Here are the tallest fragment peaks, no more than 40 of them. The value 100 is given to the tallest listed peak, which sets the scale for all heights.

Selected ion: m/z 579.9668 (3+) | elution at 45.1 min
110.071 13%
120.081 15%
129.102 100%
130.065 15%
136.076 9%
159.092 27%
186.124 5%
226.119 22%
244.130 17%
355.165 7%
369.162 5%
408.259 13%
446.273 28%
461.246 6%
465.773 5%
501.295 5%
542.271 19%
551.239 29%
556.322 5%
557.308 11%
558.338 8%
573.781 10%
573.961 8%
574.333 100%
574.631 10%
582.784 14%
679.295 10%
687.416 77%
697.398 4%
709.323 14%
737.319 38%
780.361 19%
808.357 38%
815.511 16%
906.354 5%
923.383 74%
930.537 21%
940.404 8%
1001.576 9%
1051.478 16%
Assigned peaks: 446.273 = y4, 574.333 = y5 +Q, 687.416 = y6 +I, 815.511 = y7 +K, 408.259 = y7 2+, 930.537 = y8 +D, 465.773 = y8 2+, 1001.576 = y9 +A, 501.295 = y9 2+, 551.239 = b5, 737.319 = b6 +W, 369.162 = b6 2+, 808.357 = b7 +A, 923.383 = b8 +D, 1051.478 = b9 +K, 582.784 = b10 2+ +I, 186.124 = y3-H2O 2+, 556.322 = y5-H2O, 557.308 = y5-NH3, 906.354 = b8-NH3, 573.781 = b10-H2O 2+, 709.323 = a6, 780.361 = a7, 573.961 = p-H2O 3+, 244.130 = internal-DK, 136.076 = imm(Y), 159.092 = imm(W)
Best candidate: RYCAGWADKIQGRTI [confident]
Elemental formula: C76H120N24O21S; Calculated mass: 1736.8781 Da; Mass error: +0.3 ppm; Measured neutral mass: 1736.879 Da; Order not shown by the fragments: R1-G5, G12-I15

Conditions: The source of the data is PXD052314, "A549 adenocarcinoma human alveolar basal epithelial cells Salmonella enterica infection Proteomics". Species listed for the study: Escherichia coli and Homo sapiens. Recorded for this sample: strain: A549; material: cells. Proteolytic digestion was not part of the sample preparation. The instrument in this experiment was Orbitrap Exploris 480; ions were fragmented by HCD.